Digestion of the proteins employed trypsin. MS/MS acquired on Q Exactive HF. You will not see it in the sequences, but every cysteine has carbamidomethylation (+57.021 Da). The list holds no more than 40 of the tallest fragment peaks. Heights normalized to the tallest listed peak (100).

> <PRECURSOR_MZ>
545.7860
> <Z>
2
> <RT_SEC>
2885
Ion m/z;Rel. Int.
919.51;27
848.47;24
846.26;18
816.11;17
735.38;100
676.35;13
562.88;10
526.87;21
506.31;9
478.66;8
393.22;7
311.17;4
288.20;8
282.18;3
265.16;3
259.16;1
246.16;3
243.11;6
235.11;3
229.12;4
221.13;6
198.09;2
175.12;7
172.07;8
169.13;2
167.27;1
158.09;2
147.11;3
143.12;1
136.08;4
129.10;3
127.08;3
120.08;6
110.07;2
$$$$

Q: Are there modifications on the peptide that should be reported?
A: No, none to report.

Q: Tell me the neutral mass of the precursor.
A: The expression (m/z − 1.00728) × 2 evaluates to 1089.557 Da.

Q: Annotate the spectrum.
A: 175.12: y1 +R | 246.16: y2 +A | 393.22: y3 +F | 506.31: y4 +L | 311.17: y5 2+ +D | 735.38: y6 +N | 848.47: y7 +L | 919.51: y8 +A | 172.07: b2 +GN | 243.11: b3 +A | 158.09: y1-NH3 | 229.12: DL internal | 120.08: imm. F

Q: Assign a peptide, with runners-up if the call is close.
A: GNALNDLFAR
Confidence: very high, 99%